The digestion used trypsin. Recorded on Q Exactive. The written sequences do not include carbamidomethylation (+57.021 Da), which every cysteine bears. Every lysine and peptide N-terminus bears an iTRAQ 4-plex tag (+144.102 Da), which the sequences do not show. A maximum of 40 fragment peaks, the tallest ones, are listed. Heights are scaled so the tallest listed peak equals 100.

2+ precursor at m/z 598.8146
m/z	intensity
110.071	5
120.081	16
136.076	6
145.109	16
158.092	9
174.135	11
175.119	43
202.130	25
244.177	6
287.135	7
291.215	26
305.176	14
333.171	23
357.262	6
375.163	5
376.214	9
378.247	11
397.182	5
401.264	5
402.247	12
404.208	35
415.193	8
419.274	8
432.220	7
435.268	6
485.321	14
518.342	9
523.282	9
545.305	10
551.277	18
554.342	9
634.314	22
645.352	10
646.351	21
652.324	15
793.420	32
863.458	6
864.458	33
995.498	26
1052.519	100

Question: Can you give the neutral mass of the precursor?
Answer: Mass (neutral) 1195.615 Da, computed as (m/z − 1.00728) × 2.

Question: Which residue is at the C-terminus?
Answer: Arginine (R)

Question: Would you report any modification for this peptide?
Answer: Nope.

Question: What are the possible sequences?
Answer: GMAFTLQER
Assignment confidence: near certain
Close rivals: n/a

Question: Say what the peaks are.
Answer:
m/z 120.081: immonium F
m/z 145.109: intact tag
m/z 158.092: y1-17
m/z 174.135: a1
m/z 175.119: y1
m/z 202.130: b1
m/z 287.135: y2-17
m/z 305.176: a2
m/z 333.171: b2
m/z 376.214: a3
m/z 404.208: b3
m/z 415.193: y3-17
m/z 432.220: y3
m/z 523.282: a4
m/z 545.305: y4
m/z 551.277: b4
m/z 634.314: b5-18
m/z 646.351: y5
m/z 652.324: b5
m/z 793.420: y6
m/z 864.458: y7
m/z 995.498: y8

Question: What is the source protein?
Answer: NAD-dependent malic enzyme, mitochondrial (Me2, Q99KE1), residues 37 to 45.